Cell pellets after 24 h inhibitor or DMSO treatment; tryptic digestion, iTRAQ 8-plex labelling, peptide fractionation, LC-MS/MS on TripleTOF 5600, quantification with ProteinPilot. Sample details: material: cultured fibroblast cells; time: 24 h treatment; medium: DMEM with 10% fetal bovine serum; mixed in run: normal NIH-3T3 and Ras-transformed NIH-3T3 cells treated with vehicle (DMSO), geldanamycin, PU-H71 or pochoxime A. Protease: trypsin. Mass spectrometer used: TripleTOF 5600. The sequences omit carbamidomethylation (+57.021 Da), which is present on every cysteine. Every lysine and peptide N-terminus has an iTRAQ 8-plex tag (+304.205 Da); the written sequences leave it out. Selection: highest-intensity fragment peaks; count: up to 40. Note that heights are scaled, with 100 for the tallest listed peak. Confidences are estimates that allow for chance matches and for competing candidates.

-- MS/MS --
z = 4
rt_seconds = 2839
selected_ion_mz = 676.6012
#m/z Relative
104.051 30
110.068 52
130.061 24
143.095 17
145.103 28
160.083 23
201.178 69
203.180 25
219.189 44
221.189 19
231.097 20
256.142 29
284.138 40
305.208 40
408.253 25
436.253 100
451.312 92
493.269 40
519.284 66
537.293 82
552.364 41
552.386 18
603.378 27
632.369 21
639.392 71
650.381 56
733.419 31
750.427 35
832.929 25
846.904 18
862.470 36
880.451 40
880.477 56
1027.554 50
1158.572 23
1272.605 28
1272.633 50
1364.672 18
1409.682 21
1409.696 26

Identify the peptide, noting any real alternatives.
MTITEFMNHPWIMQSTK - 99%

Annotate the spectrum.
y1: 451.312
y2: 552.364
y3: 639.392
b1: 436.253
b2: 537.293
b3: 650.381
b5: 880.477
b6: 1027.554
b7: 1158.572
b8: 1272.633
b9: 1409.682
b11^2+: 846.904
y4-17: 750.427
b2-18: 519.284
b3-18: 632.369
b4-18: 733.419
b5-18: 862.470
a1: 408.253
int. TE: 231.097
int. PW-28: 256.142
int. PW: 284.138
imm M: 104.051
cleaved tag: 305.208

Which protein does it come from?
MAP kinase-activated protein kinase 2 (Mapkapk2, P49138), residues 300 to 316.

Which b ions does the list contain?
b1, b2, b3, b5, b6, b7, b8, b9 and b11.